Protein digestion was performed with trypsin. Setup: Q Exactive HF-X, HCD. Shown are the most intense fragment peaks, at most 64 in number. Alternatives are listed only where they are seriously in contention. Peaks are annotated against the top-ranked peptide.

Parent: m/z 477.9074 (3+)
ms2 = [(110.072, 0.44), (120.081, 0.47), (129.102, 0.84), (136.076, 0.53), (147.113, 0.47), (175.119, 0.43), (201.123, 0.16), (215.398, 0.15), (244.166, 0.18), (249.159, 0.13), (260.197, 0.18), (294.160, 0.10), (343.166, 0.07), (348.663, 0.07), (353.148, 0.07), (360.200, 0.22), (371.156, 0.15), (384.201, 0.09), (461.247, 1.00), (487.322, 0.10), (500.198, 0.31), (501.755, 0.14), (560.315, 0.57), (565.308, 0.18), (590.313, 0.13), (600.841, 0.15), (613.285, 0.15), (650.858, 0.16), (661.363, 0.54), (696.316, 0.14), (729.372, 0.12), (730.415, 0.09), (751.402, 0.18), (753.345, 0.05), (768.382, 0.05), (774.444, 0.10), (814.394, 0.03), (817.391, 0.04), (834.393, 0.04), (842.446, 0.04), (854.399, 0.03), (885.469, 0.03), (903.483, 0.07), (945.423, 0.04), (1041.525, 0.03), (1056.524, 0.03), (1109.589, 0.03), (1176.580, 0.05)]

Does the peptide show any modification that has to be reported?
The answer is no.

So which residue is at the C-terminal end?
Residue: arginine (R).

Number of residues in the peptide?
14 residues in total.

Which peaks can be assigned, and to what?
y4 (461.247) | y5 (560.315) | y6 (661.363) | y1 (175.119) | internal PGSEE (500.198) | y3 (360.200) | internal PGSE (371.156) | internal PGSEEL (613.285) | y7 (774.444) | y8 (903.483) | b8-H2O (753.345) | y11 (1176.580)

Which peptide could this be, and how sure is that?
1) ASPGSEELTVTNAR (confidence 0.99)